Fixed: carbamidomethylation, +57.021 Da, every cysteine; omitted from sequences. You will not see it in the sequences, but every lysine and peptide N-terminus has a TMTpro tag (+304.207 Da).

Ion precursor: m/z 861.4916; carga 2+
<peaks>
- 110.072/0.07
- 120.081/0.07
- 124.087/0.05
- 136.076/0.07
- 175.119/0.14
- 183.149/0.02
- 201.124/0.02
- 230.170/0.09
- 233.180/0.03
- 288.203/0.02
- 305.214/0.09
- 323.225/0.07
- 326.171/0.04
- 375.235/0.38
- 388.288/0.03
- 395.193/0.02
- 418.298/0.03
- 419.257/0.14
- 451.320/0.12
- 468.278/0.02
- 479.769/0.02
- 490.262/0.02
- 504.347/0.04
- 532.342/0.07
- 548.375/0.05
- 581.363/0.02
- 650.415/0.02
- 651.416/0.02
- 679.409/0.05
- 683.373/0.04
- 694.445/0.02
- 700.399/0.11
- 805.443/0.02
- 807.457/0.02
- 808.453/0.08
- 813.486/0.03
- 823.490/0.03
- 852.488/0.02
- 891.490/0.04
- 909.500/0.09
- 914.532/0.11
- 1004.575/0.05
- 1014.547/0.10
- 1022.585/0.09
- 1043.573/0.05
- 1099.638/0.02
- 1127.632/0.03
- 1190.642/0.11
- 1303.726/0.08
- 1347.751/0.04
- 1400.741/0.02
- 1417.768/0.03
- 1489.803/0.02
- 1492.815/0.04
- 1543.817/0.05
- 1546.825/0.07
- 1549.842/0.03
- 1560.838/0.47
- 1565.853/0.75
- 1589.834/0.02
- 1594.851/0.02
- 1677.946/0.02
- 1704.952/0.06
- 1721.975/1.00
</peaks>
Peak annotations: 175.12 is y1, 288.20 is y2, 375.24 is y3, 490.26 is y4, 700.40 is y6, 813.49 is y7, 914.53 is y8, 1043.57 is y9, 1190.64 is y10, 1303.73 is y11, 419.26 is b1, 532.34 is b2, 679.41 is b3, 808.45 is b4, 909.50 is b5, 1022.59 is b6, 1347.75 is b9, 683.37 is y6-NH3, 891.49 is b5-H2O, 1004.58 is b6-H2O, 504.35 is a2, 651.42 is a3, 852.49 is precursor-H2O++, 1721.98 is precursor, 326.17 is internal PLD, 120.08 is immonium F, 305.21 is tag ion
First choice: NLFETLPLDSIR (prob. 0.99)
Mods: only the fixed ones | Formula: C72[13C]7H129N17[15N]2O23 | Precursor mass error: +0.1 ppm | Bond coverage: 10 of 11 | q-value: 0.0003 | Protein match: Xin actin-binding repeat-containing protein 1-like (LOC103065898, A0A9F5MTW9)

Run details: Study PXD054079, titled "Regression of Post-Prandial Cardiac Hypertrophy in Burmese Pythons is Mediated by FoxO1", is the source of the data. Source organism: Python bivittatus. Experimental condition: material: heart ventricle tissue; mixed: pooled feeding timepoints (TMT multiplex). Digested with trypsin. Which instrument? Q Exactive HF-X. Fragment peaks have been charge-reduced to 1+ wherever their charge could be determined.